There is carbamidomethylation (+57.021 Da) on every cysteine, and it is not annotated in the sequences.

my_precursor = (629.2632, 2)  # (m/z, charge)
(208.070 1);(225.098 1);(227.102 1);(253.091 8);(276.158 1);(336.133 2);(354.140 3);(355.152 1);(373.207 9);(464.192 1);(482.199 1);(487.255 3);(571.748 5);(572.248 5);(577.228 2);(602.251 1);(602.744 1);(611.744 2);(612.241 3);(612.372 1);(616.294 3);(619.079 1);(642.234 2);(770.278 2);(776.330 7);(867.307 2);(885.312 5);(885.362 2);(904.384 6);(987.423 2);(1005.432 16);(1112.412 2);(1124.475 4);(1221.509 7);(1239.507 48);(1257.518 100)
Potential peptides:
  DHTQCENPEK (0.99)
PTMs: only the fixed ones
Monoisotopic mass: 1256.5092 Da
Matched intensity: 71%
Backbone bonds with an ion: 8 of 9
Source protein: Gastric inhibitory polypeptide receptor (GIPR, P48546)
Residues: 114-123
Protein's organism: Homo sapiens
Measured neutral mass: 1256.512 Da
Matched peaks:
(208.070 1) (n/a);(225.098 1) (a2);(227.102 1) (n/a);(253.091 8) (b2);(276.158 1) (y2);(336.133 2) (b3-H2O);(354.140 3) (b3);(355.152 1) (n/a);(373.207 9) (y3);(464.192 1) (b4-H2O);(482.199 1) (b4);(487.255 3) (y4);(571.748 5) (y9^2);(572.248 5) (y9^2 isotope);(577.228 2) (n/a);(602.251 1) (n/a);(602.744 1) (n/a);(611.744 2) (n/a);(612.241 3) (n/a);(612.372 1) (n/a);(616.294 3) (y5);(619.079 1) (n/a);(642.234 2) (b5);(770.278 2) (n/a);(776.330 7) (y6);(867.307 2) (b7-H2O);(885.312 5) (b7);(885.362 2) (n/a);(904.384 6) (y7);(987.423 2) (y8-H2O);(1005.432 16) (y8);(1112.412 2) (n/a);(1124.475 4) (y9-H2O);(1221.509 7) (n/a);(1239.507 48) (n/a);(1257.518 100) (p)

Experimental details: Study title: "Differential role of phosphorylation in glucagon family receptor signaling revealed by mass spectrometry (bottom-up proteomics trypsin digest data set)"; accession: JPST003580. Sample species: Homo sapiens. Recorded for this sample: strain: FreeStyle 293-F; material: cells; treatment: vehicle (DMSO); time: 10 min. The proteins were cleaved with trypsin.